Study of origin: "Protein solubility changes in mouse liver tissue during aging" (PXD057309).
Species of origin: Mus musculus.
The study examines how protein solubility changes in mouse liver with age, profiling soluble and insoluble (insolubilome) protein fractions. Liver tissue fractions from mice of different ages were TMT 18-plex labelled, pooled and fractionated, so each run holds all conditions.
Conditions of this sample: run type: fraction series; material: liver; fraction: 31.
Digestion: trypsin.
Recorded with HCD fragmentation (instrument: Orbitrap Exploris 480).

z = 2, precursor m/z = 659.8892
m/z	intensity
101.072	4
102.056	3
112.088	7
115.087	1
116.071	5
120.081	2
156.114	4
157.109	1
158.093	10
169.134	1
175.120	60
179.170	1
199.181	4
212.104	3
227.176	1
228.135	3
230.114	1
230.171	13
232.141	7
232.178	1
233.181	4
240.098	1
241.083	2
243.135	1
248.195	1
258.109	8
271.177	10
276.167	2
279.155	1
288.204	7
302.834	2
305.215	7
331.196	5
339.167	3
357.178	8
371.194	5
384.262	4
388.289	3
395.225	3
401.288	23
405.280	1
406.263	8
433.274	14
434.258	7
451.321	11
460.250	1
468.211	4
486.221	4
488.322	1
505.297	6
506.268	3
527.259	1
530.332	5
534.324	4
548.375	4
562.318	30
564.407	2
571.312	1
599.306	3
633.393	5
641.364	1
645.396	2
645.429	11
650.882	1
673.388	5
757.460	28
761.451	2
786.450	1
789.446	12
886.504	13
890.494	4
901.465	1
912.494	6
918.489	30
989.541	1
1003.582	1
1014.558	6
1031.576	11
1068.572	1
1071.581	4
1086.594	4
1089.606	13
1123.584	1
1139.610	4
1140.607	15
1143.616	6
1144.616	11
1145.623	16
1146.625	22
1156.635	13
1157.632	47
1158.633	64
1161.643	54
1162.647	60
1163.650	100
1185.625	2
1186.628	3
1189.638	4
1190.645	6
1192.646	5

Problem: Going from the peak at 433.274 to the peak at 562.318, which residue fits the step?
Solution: Gap: 129.044 | Match: glutamate (E) | Residue mass: 129.043

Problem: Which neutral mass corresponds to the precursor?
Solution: 1317.764 Da, found by subtracting 1.00728 from the m/z and multiplying the difference by 2.

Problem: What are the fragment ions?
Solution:
175.120 y1 +R
288.204 y2 +L
401.288 y3 +L
530.332 y4 +E
757.460 y6 +VQ
886.504 y7 +E
433.274 b1 +(+304.21)-Q
562.318 b2 +E
789.446 b4 +VQ
918.489 b5 +E
1031.576 b6 +L
157.109 y1-H2O
158.093 y1-NH3
271.177 y2-NH3
384.262 y3-NH3
641.364 y5-NH3
901.465 b5-NH3
405.280 a1
534.324 a2
633.393 a3
761.451 a4
890.494 a5
1003.582 a6
650.882 prec-H2O++
339.167 int(EVQ-H2O)
357.178 int(EVQ)
371.194 int(QEL)
486.221 int(EVQE)
101.072 Q immonium
102.056 E immonium
112.088 R-NH3 immonium
305.215 cleaved tag

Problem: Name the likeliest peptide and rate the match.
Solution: (+304.21)-QEVQELLR, 99%

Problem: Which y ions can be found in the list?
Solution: y1, y2, y3, y4, y6 and y7.